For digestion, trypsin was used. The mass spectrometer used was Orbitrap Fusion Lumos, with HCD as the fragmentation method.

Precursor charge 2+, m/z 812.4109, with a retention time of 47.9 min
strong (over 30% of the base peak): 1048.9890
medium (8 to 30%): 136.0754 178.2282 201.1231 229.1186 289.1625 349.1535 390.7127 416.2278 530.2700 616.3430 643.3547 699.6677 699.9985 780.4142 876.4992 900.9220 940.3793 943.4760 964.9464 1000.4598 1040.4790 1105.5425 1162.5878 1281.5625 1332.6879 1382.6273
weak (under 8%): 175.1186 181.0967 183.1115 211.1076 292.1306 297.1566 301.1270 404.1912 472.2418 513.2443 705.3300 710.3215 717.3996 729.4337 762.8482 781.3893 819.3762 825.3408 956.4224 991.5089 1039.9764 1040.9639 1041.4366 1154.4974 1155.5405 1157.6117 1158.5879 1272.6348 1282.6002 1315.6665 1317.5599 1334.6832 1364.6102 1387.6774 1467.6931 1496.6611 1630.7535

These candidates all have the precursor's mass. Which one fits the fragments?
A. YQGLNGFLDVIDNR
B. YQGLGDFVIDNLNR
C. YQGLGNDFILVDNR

Candidate C, YQGLGNDFILVDNR.

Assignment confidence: 0.99
Peak annotations:
  136.08 Imm-Y
  1332.69 y12+
  1162.59 y10+
  1105.54 y9+
  289.16 y2+
  876.50 y7+
  616.34 y5+
  349.15 b3+
  175.12 y1+
  292.13 b2+
  991.51 y8+
  404.19 y3+
  729.43 y6+
  1315.67 y12-NH3+